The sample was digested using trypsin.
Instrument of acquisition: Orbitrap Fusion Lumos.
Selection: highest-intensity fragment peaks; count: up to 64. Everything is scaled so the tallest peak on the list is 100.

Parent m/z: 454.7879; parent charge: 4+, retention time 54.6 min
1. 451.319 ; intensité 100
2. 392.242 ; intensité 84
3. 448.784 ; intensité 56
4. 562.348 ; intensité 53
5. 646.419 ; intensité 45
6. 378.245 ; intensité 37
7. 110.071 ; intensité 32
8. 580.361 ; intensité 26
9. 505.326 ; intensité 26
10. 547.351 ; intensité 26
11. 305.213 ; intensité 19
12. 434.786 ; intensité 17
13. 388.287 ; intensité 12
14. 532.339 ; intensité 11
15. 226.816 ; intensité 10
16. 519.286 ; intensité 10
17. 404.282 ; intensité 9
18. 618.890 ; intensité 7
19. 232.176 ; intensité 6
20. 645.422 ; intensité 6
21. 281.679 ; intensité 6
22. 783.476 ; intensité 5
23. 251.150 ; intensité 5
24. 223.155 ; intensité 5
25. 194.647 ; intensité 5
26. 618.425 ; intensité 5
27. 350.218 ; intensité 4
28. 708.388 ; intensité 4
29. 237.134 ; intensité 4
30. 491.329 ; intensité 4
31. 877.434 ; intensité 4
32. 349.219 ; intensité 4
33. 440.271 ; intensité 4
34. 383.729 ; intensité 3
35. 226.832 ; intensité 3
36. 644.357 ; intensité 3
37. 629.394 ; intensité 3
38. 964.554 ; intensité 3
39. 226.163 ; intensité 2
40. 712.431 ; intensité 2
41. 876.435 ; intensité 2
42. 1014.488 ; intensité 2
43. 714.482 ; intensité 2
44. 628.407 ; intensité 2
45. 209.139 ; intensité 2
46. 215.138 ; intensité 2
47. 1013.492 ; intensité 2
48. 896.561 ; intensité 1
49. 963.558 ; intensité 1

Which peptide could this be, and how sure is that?
NK[+304.2071]VHIINLEK[+304.2071] - 0.99

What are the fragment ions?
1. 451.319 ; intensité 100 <y1>
2. 392.242 ; intensité 84 <b4++>
3. 448.784 ; intensité 56 <b5++>
4. 562.348 ; intensité 53 <b7++>
5. 646.419 ; intensité 45 <b3>
6. 378.245 ; intensité 37 <none>
7. 110.071 ; intensité 32 <Imm-H>
8. 580.361 ; intensité 26 <y2>
9. 505.326 ; intensité 26 <b6++>
10. 547.351 ; intensité 26 <b2>
11. 305.213 ; intensité 19 <whole tag>
12. 434.786 ; intensité 17 <none>
13. 388.287 ; intensité 12 <none>
14. 532.339 ; intensité 11 <none>
15. 226.816 ; intensité 10 <none>
16. 519.286 ; intensité 10 <none>
17. 404.282 ; intensité 9 <none>
18. 618.890 ; intensité 7 <b8++>
19. 232.176 ; intensité 6 <none>
20. 645.422 ; intensité 6 <none>
21. 281.679 ; intensité 6 <y2-H2O++>
22. 783.476 ; intensité 5 <b4>
23. 251.150 ; intensité 5 <int. HI>
24. 223.155 ; intensité 5 <int. HI-CO>
25. 194.647 ; intensité 5 <none>
26. 618.425 ; intensité 5 <a3>
27. 350.218 ; intensité 4 <int. VHI>
28. 708.388 ; intensité 4 <none>
29. 237.134 ; intensité 4 <int. VH>
30. 491.329 ; intensité 4 <none>
31. 877.434 ; intensité 4 <none>
32. 349.219 ; intensité 4 <none>
33. 440.271 ; intensité 4 <b5-NH3++>
34. 383.729 ; intensité 3 <b4-NH3++>
35. 226.832 ; intensité 3 <none>
36. 644.357 ; intensité 3 <none>
37. 629.394 ; intensité 3 <b3-NH3>
38. 964.554 ; intensité 3 <none>
39. 226.163 ; intensité 2 <y1++>
40. 712.431 ; intensité 2 <none>
41. 876.435 ; intensité 2 <none>
42. 1014.488 ; intensité 2 <none>
43. 714.482 ; intensité 2 <none>
44. 628.407 ; intensité 2 <b3-H2O>
45. 209.139 ; intensité 2 <int. VH-CO>
46. 215.138 ; intensité 2 <none>
47. 1013.492 ; intensité 2 <none>
48. 896.561 ; intensité 1 <b5>
49. 963.558 ; intensité 1 <none>

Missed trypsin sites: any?
1: after K2.

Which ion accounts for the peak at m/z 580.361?
The signal at m/z 580.361 corresponds to y2, namely the last 2 residues (EK), charge 1+.